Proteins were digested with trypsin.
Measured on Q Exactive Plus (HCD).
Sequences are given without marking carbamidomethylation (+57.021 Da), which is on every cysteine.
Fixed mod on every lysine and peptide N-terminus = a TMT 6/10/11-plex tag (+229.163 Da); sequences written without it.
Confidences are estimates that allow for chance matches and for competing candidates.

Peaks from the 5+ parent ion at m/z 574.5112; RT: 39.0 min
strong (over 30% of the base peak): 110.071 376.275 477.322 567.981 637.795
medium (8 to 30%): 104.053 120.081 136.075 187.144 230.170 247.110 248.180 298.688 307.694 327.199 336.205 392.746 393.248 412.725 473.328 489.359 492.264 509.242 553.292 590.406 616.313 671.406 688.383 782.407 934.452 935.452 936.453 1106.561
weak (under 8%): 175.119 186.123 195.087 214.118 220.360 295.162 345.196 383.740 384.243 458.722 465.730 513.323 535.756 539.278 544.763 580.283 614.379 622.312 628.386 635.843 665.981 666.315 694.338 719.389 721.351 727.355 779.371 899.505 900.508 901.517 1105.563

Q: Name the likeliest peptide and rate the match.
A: DGVDYHTAADLTGQANHLAVTIK (0.99)

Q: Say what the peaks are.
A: 376.275 -> y1; 489.359 -> y2; 590.406 -> y3; 345.196 -> b1; 616.313 -> b4; 779.371 -> b5; 458.722 -> b6(2+); 509.242 -> b7(2+); 544.763 -> b8(2+); 580.283 -> b9(2+); 637.795 -> b10(2+); 694.338 -> b11(2+); 665.981 -> b17(3+); 727.355 -> b19(3+); 535.756 -> b8-H2O(2+); 110.071 -> H immonium; 136.075 -> Y immonium; 230.170 -> cleaved tag; 666.315 -> b17(3+) isotope

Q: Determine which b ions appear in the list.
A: b1, b4, b5, b6, b7, b8, b9, b10, b11, b17 and b19.

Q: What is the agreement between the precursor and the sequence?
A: The theoretical m/z is 574.5109, which gives an error of +0.5 ppm.